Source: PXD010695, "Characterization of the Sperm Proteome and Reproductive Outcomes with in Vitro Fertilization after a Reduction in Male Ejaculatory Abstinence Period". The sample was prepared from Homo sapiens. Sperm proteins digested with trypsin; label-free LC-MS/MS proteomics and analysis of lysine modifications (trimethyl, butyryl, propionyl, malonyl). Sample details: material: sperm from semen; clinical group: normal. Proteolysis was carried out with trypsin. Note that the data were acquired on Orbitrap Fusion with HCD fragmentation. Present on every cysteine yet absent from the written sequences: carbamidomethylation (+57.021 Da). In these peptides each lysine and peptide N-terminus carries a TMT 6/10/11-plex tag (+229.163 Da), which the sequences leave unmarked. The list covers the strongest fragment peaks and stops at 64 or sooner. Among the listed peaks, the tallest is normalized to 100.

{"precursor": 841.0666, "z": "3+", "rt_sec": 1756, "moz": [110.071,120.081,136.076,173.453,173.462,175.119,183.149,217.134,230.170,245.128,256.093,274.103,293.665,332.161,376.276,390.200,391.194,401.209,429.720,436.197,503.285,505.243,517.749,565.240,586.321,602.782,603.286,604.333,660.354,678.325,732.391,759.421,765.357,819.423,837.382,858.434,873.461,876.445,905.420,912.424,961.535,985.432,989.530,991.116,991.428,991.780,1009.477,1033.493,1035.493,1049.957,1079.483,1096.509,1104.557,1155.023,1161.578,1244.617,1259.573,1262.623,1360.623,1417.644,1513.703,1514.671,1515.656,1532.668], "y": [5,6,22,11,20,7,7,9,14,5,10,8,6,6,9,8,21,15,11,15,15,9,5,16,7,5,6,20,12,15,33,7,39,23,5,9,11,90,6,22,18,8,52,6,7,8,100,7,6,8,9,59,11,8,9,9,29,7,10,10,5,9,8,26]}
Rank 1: CLTQSGIN[Deamidated]GTYSPFSLETCR (confidence 99%)
PTMs: deamidation on N8
Mass error: -1.9 ppm
Intensity explained: 77%
Backbone bonds with an ion: 18 of 19
Source protein: Grancalcin (GCA, P28676)
Position in protein: 76-95
Order not shown by the fragments: T18-C19
Peak annotations:
| m/z | ion |
|---|---|
| 120.081 | Imm-F |
| 136.076 | Imm-Y |
| 175.119 | y1+ |
| 217.134 | PF-CO internal |
| 230.170 | cleaved tag |
| 245.128 | PF internal |
| 256.093 | N[Deamidated]GT-H2O internal |
| 274.103 | N[Deamidated]GT internal |
| 332.161 | SPF internal |
| 390.200 | b1+ |
| 436.197 | y3+ |
| 503.285 | b2+ |
| 505.243 | y8++ |
| 565.240 | y4+ |
| 586.321 | b3-H2O+ |
| 604.333 | b3+ |
| 678.325 | y5+ |
| 732.391 | b4+ |
| 765.357 | y6+ |
| 819.423 | b5+ |
| 858.434 | b6-H2O+ |
| 876.445 | b6+ |
| 912.424 | y7+ |
| 961.535 | a7+ |
| 989.530 | b7+ |
| 1009.477 | y8+ |
| 1079.483 | y9-NH3+ |
| 1096.509 | y9+ |
| 1104.557 | b8+ |
| 1161.578 | b9+ |
| 1244.617 | b10-H2O+ |
| 1259.573 | y10+ |
| 1262.623 | b10+ |
| 1360.623 | y11+ |
| 1417.644 | y12+ |
| 1514.671 | y13-H2O+ |
| 1515.656 | y13-NH3+ |
| 1532.668 | y13+ |